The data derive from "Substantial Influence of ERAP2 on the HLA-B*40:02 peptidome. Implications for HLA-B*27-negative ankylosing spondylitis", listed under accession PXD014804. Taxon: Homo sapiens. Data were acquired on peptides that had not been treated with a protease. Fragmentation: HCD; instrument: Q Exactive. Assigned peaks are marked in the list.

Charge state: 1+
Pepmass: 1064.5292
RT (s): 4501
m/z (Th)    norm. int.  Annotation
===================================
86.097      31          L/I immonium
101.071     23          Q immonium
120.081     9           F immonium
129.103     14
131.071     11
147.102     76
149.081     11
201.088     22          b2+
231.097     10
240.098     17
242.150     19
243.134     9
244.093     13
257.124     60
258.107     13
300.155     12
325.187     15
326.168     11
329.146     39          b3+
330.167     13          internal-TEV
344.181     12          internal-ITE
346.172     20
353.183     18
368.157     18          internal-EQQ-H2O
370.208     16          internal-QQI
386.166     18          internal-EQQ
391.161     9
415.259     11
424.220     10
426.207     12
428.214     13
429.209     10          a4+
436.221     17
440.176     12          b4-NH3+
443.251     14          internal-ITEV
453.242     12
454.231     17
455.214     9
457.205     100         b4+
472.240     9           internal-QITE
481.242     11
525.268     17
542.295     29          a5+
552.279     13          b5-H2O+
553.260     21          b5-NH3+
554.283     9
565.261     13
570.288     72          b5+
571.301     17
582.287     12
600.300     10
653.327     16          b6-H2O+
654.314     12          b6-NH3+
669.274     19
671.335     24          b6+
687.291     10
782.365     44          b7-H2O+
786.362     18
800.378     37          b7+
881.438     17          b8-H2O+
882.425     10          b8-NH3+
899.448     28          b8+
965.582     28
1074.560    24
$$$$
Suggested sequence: AEQQITEVF
Est. probability: 99%
Theoretical neutral mass: 1063.5186 Da; Protein match: Proliferation marker protein Ki-67 (MKI67, P46013); Measured neutral mass: 1063.522 Da